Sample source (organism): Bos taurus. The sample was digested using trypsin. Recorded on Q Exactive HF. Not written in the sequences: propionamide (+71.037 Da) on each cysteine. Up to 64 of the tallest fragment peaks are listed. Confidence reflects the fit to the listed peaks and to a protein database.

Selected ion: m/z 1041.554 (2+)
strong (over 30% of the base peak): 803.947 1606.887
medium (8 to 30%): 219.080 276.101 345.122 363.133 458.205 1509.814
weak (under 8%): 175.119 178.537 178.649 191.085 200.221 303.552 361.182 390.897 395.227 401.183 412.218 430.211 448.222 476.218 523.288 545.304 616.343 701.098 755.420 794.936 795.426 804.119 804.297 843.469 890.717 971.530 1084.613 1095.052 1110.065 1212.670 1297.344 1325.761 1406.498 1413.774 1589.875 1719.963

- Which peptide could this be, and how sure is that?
  M[+15.9949]AGSIPPSLQLQNLAALGER
ID confidence: secure, 99%
Runners-up: n/a

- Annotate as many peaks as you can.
  803.947 -> y15++, 1606.887 -> y15, 219.080 -> b2, 345.122 -> b4-H2O, 458.205 -> b5-H2O, 363.133 -> b4, 276.101 -> b3, 361.182 -> y3, 1212.670 -> y11, 616.343 -> y6, 448.222 -> a5, 412.218 -> b5-CH4SO, 755.420 -> y14++, 843.469 -> y8, 545.304 -> y5, 1084.613 -> y10, 191.085 -> a2, 971.530 -> y9, 523.288 -> internal-PPSLQ, 1325.761 -> y12, 175.119 -> y1, 1589.875 -> y15-NH3, 476.218 -> b5, 795.426 -> y15-NH3++, 1719.963 -> y16, 395.227 -> internal-SIPP, 794.936 -> y15-H2O++